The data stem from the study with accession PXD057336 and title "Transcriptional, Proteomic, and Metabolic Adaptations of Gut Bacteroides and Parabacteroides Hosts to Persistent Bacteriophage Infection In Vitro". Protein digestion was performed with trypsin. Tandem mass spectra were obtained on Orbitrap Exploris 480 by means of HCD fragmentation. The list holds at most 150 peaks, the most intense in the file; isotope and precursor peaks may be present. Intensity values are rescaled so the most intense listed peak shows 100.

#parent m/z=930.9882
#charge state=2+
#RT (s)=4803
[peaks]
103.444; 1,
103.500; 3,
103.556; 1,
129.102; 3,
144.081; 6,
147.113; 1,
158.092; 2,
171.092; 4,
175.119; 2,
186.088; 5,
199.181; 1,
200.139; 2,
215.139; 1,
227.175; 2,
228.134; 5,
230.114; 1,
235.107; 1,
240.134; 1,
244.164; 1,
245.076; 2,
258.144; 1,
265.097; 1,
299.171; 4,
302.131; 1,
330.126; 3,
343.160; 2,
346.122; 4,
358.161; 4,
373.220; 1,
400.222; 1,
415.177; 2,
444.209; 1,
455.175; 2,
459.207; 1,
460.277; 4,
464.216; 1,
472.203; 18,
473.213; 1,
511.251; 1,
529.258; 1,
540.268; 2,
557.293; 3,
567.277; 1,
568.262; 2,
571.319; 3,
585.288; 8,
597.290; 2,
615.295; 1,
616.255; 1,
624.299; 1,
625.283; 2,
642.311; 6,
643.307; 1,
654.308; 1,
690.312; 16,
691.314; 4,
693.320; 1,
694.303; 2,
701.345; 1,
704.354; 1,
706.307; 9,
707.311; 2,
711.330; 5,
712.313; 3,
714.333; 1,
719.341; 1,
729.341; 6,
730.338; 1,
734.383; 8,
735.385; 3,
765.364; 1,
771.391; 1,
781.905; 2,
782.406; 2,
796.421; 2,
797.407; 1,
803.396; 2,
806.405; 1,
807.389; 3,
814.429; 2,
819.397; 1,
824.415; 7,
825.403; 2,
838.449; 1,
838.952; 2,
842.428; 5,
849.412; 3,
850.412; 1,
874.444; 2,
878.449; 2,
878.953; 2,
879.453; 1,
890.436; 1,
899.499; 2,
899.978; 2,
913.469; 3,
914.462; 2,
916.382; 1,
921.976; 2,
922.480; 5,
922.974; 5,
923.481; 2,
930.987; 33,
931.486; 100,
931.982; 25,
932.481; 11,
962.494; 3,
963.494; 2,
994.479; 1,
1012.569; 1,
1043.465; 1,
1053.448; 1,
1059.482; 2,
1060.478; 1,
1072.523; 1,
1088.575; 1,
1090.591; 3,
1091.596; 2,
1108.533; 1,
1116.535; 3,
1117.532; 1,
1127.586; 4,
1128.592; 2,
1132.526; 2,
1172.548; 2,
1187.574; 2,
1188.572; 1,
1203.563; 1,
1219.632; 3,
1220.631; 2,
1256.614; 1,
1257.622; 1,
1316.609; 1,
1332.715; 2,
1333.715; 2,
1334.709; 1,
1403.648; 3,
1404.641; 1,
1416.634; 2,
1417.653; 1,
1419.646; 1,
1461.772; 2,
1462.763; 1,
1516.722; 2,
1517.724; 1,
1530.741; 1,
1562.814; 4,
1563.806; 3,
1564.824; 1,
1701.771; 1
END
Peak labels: y1 +R = 175.12, y3 +PT = 373.22, y5 +PT = 571.32, y6 +Y = 734.38, y7 +D = 849.41, y8 +L = 962.49, y9 +K = 1090.59, y10 +E = 1219.63, y11 +L = 1332.72, y12 +E = 1461.77, y13 +T = 1562.81, y13 2+ = 781.91, y14 2+ +I = 838.45, b2 +NA = 186.09, b3 +I = 299.17, b4 +T = 400.22, b5 +E = 529.26, b7 +LE = 771.39, b9 +KL = 1012.57, b10 +D = 1127.59, b5-H2O = 511.25, a2 = 158.09, parent-H2O 2+ = 921.98, parent-NH3 2+ = 922.48, parent 2+ = 930.99, y6 isotope = 735.39, y13 2+ isotope = 782.41, y14 2+ isotope = 838.95, y7 isotope = 850.41, parent-NH3 2+ isotope = 922.97, parent-NH3 2+ 2nd isotope = 923.48, y8 isotope = 963.49, y9 isotope = 1091.60, b10 isotope = 1128.59, y10 isotope = 1220.63, y11 isotope = 1333.72, y11 2nd isotope = 1334.71, y12 isotope = 1462.76, y13 isotope = 1563.81
Likeliest peptide: NAITELEKLDYPTPTR [0.99]
Monoisotopic mass: 1859.9629 Da | Precursor mass error: -0.6 ppm | Share of listed intensity explained: 25% | Backbone bonds with an ion: 12 of 15 | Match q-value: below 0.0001 | Measured neutral mass: 1859.962 Da